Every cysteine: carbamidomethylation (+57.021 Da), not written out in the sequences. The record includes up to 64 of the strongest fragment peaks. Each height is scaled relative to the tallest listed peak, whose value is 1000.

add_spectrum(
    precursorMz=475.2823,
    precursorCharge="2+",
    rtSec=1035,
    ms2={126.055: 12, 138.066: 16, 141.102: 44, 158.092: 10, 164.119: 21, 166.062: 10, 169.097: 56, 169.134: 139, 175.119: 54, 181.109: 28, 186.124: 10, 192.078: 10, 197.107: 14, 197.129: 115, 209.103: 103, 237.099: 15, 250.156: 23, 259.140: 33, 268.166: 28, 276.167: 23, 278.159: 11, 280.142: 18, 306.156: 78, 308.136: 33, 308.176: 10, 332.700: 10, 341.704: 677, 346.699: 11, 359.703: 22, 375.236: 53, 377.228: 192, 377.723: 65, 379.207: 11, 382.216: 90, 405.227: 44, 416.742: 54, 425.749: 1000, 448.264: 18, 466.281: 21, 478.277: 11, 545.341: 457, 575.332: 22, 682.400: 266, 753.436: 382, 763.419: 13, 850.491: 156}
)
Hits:
1) VPAHAVVTR, 0.99
Modified residues: none; Elemental formula: C42H72N14O11; Precursor mass error: -0.5 ppm; Share of listed intensity explained: 91%; Bond coverage: 7 of 8; Neutral mass: 948.550 Da
What each peak is: {"y1 +R": 175.119, "y2 +T": 276.167, "y3 +V": 375.236, "y5 +AV": 545.341, "y6 +H": 682.400, "y6^2+": 341.704, "y7 +A": 753.436, "y8 +P": 850.491, "y8^2+": 425.749, "b2 +VP": 197.129, "b3 +A": 268.166, "b4 +H": 405.227, "b6 +AV": 575.332, "y1-NH3": 158.092, "y2-NH3": 259.140, "y6-H2O^2+": 332.700, "y8-H2O^2+": 416.742, "b3-H2O": 250.156, "a2": 169.134, "a4": 377.228, "precursor-H2O^2+": 466.281, "int. PA-CO": 141.102, "int. PA": 169.097, "int. AH-CO": 181.109, "int. AH": 209.103, "int. AHA": 280.142, "int. PAH": 306.156, "int. AHAV": 379.207}

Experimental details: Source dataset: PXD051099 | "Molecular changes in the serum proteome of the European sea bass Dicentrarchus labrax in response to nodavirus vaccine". The origin of the sample is Dicentrarchus labrax. Serum proteins run briefly into SDS-PAGE, excised as a single band, trypsin digested; peptides separated by reverse-phase nanoLC (Vanquish Neo) and analysed label-free on an Orbitrap Exploris 480. Recorded for this sample: material: blood serum. Protease used: trypsin. The mass spectrometer used for acquisition was Orbitrap Exploris 480.